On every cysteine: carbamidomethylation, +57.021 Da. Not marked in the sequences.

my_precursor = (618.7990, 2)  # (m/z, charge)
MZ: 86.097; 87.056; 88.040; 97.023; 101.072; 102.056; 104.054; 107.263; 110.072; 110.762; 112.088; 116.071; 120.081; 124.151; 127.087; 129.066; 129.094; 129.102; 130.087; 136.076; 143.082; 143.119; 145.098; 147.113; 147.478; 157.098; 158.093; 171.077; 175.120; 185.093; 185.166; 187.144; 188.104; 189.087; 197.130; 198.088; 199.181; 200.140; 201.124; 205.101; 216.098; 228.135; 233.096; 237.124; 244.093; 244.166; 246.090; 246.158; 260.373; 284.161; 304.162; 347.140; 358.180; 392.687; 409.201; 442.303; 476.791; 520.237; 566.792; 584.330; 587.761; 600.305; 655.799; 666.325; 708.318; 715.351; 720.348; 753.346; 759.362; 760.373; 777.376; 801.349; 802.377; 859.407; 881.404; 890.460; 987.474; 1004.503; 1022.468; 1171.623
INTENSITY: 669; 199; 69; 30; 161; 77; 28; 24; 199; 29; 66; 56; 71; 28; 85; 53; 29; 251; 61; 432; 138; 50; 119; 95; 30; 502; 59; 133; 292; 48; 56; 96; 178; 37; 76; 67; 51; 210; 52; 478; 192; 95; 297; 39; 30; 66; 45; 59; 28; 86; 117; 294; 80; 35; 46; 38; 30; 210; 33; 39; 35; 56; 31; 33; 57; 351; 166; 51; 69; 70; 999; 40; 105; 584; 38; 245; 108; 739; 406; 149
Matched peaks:
- 86.097: immonium L/I
- 87.056: immonium N
- 102.056: immonium E
- 104.054: immonium M
- 112.088: immonium R-NH3
- 158.093: y1-NH3
- 175.120: y1
- 200.140: internal-NL-CO
- 201.124: internal-TV
- 205.101: a2
- 228.135: internal-NL
- 233.096: b2
- 246.090: internal-MN
- 304.162: y2
- 347.140: b3
- 520.237: y4
- 720.348: y6
- 759.362: y7-H2O
- 777.376: y7
- 890.460: y8
- 987.474: y9-NH3
- 1004.503: y9
Suggested sequence: TMNLGTVSEER
P(correct): 99%
Close rivals: n/a
PTMs: none
Molecular formula: C49H85N15O20S
Precursor error: +1.5 ppm
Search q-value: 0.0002
Protein match: Aerobic respiration control protein ArcA (arcA, A0A7H8UA46)
Neutral mass: 1235.583 Da
Stretches of unproven order: T1-M2, T6-V7, S8-E9

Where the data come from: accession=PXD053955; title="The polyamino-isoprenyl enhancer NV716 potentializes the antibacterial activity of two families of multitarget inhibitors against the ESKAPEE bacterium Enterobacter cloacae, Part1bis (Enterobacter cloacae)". The specimen is from Enterobacter cloacae. Sample details: strain: ATCC 23355; material: cell lysate; extract: streptavidin enrichment of click-labelled proteins. Digestion protease: trypsin. Instrument of acquisition: Q Exactive Plus. Fragment peaks have been charge-reduced to 1+ wherever their charge could be determined.